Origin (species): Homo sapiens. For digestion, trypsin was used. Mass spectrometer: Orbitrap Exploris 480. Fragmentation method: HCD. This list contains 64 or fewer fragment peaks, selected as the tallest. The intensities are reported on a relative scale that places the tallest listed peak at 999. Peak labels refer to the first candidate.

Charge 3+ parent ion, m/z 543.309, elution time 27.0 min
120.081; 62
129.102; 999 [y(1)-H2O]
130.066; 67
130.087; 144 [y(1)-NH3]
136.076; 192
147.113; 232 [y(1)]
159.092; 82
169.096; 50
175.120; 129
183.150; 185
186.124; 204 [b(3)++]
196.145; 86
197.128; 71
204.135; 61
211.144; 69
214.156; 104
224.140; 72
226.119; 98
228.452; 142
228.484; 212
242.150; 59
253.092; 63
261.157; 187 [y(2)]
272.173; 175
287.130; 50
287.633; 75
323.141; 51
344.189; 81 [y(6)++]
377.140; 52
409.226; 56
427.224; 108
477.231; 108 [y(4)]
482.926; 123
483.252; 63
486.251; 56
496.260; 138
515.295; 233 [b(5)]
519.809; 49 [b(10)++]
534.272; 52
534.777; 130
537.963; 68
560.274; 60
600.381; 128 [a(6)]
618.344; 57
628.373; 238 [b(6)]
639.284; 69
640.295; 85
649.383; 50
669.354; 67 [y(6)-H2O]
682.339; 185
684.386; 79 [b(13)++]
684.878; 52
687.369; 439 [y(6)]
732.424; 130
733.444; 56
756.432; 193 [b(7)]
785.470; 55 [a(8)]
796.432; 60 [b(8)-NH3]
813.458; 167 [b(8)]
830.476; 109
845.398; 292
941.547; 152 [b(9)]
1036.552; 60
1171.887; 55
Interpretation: RLTSGLQGKPLTDNK
Conf.: firm, 99%
Modifications: none
Chemical formula: C69H122N22O23
Monoisotopic mass: 1626.9053 Da
Bonds covered: 10 of 14
Source protein: Centrosomal protein of 290 kDa (CEP290, O15078)
Residues: 1856-1870
Protein's organism: Homo sapiens
Measured neutral mass: 1626.905 Da
Order taken from the database: R1-T3, S4-G5, T12-D13